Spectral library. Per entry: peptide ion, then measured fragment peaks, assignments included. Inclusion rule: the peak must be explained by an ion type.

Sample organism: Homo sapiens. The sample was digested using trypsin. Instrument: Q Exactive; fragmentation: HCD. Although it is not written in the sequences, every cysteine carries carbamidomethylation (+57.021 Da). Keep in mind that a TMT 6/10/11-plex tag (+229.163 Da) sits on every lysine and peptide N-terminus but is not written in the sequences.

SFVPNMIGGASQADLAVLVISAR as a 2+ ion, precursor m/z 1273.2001
158.092 1 y1-NH3
175.119 10 y1
212.103 11 int. PN
229.129 3 y2-NH3
230.170 19 cleaved tag
246.156 2 y2
284.197 3 int. LAV
289.208 7 a1
316.162 1 y3-NH3
317.203 35 b1
333.188 5 y3
343.143 10 int. PNM
383.265 2 int. AVLV
436.276 30 a2
446.261 7 b2-H2O
456.228 3 int. PNMI
464.271 100 b2
535.344 43 a3
545.341 6 y5
563.339 79 b3
658.425 8 y6
746.442 1 a5
757.494 4 y7
774.435 13 b5
828.526 3 y8
877.483 8 y18-H2O^2
905.474 16 b6
941.614 40 y9
1018.558 10 b7
1056.638 5 y10
1127.676 6 y11
1203.638 5 b10
1255.743 3 y12
1342.771 8 y13
1413.814 4 y14
1470.834 7 y15
1509.845 4 y16-H2O
1527.850 31 y16
1604.793 3 b14
1640.931 12 y17
1771.983 4 y18
1868.994 2 y19-NH3
1886.033 3 y19
1965.067 4 y20-H2O
1966.067 7 y20-H2O M+1
1983.065 55 y20
2082.134 1 y21
2083.152 3 y21 M+1
2229.206 2 y22
Match confidence: secure

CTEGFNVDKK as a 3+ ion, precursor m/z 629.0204
230.170 100 cleaved tag
362.206 17 a1
367.270 66 y2^2
376.276 37 y1
390.201 23 b1
424.784 9 y3^2
463.255 7 a2
474.318 4 y4^2
491.249 6 b2
620.291 20 b3
623.018 10 prec-H2O^3
633.386 12 y7^2
677.313 15 b4
733.535 9 y2
748.429 13 y9^2
796.384 8 a5
824.380 11 b5
848.562 10 y3
938.419 17 b6
1037.492 9 b7
1061.665 6 y5
1152.519 35 b8
Match confidence: secure

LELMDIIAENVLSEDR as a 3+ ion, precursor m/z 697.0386
158.092 5 y1-NH3
173.092 2 int. AE-CO
175.119 21 y1
185.128 2 int. IA
186.124 4 int. NV-CO
201.087 6 int. AE
201.123 3 int. LS
214.118 3 int. NV
226.082 3 int. EN-H2O
230.170 10 cleaved tag
244.092 3 int. EN
247.074 2 int. MD
273.118 4 y2-NH3
290.146 11 y2
315.130 5 int. AEN
315.259 2 a1
343.254 5 b1
414.198 2 int. AENV
419.188 2 y3
472.296 14 b2
489.196 2 y4-NH3
506.220 11 y4
585.380 18 b3
619.305 22 y5
716.420 8 b4
718.375 5 y6
815.387 2 y7-NH3
831.448 100 b5
916.535 3 a6
944.532 33 b6
961.456 10 y8
1015.469 3 y9-NH3
1032.494 15 y9
1057.616 5 b7
1145.579 4 y10
Match confidence: secure

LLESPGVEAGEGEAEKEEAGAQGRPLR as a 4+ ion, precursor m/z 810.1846
155.081 6 int. PG
175.119 22 y1
230.170 43 cleaved tag
315.260 18 a1
343.255 29 b1
383.193 5 int. PGVE
385.255 18 y3
456.339 18 b2
463.270 21 y9^2
557.385 5 a3
580.987 5 y14^3
585.381 59 b3
643.010 13 y16^3
654.403 16 b4-H2O
672.412 74 b4
728.710 18 y19^3
771.727 12 y20^3
804.744 6 y21^3
805.682 10 prec-H2O^4
826.487 100 b6
856.104 12 y23^3
856.440 24 y23^3 M+1
862.470 4 y14-NH3^2
870.973 5 y14^2
885.115 5 y24^3
897.562 6 a7
925.554 25 b7
955.497 17 y16-NH3^2
964.009 21 y16^2
1048.530 17 y18-NH3^2
1054.594 20 b8
1057.043 29 y18^2
1084.051 4 b17-NH3^2
1092.565 39 b17^2
1148.078 12 b18-H2O^2
1157.080 38 b18^2
1206.605 7 y21^2
1275.153 4 y23-NH3^2
1283.658 12 y23^2
Match confidence: secure

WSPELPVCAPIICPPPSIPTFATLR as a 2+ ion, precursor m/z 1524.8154
175.119 9 y1
183.150 4 int. LP-CO
211.145 5 int. LP
227.103 6 int. PE
230.171 65 cleaved tag
314.135 7 int. SPE
324.229 4 int. PII
329.129 3 int. CAP
340.187 6 int. PEL
357.160 10 int. PVC
388.255 20 a1
416.250 54 b1
417.214 3 int. PTFA
428.197 12 int. PVCA
460.289 4 y4
475.288 17 a2
485.271 4 b2-H2O
492.282 6 int. PPPSI
503.282 63 b2
525.249 3 int. PVCAP
600.338 5 b3
638.334 6 int. PVCAPI
701.383 28 a4
729.378 100 b4
788.433 5 y7-NH3
805.458 34 y7
814.468 30 a5
842.462 62 b5
918.542 6 y8
939.518 6 b6
1010.590 5 a7
1038.584 11 b7
1102.627 10 y10
1170.619 5 a8
1198.614 14 b8
1269.653 12 b9
1279.708 10 y12-NH3
1296.733 64 y12
1439.741 3 y13-NH3
1456.763 20 y13
1479.797 4 b11
1569.852 10 y14
1779.983 29 y16
1851.020 9 y17
2011.063 7 y18
2207.171 21 y20
2546.366 5 y23
2547.357 9 y23 M+1
Match confidence: secure